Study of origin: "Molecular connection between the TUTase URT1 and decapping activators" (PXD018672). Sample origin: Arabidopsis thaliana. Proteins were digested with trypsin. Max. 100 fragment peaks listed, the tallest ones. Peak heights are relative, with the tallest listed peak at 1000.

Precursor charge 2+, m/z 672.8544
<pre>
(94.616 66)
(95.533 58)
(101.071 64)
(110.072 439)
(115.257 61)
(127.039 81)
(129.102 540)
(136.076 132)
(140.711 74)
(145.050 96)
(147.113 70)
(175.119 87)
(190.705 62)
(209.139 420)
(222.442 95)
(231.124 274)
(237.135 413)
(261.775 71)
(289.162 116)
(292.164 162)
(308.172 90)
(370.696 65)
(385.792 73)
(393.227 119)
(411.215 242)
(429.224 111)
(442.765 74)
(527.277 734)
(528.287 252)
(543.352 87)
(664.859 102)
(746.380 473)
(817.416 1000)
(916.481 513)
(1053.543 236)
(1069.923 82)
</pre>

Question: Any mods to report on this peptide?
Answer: None to report.

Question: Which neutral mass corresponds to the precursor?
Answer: The value is 1343.694 Da, the product of (m/z − 1.00728) and 2.

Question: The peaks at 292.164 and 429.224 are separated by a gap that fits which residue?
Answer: Between the peaks lies a gap of 137.060, matching histidine (H), for which the residue mass is 137.059.

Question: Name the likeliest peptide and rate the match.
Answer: YKHVAGTVAENR (high)

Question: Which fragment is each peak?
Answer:
110.072  H immonium
136.076  Y immonium
175.119  y1
209.139  internal HV-CO
237.135  internal HV
289.162  y2
292.164  b2
308.172  internal HVA
411.215  b3-H2O
429.224  b3
527.277  y10^2+
528.287  b4
746.380  y7
817.416  y8
916.481  y9
1053.543  y10

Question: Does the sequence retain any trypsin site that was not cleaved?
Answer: 1 skipped, after K2.

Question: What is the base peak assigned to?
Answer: The ion y8 accounts for m/z 817.416: the last 8 residues (AGTVAENR), charge 1+.

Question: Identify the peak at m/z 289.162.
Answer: Assignment for m/z 289.162: y2, i.e. the last 2 residues (NR), charge 1+.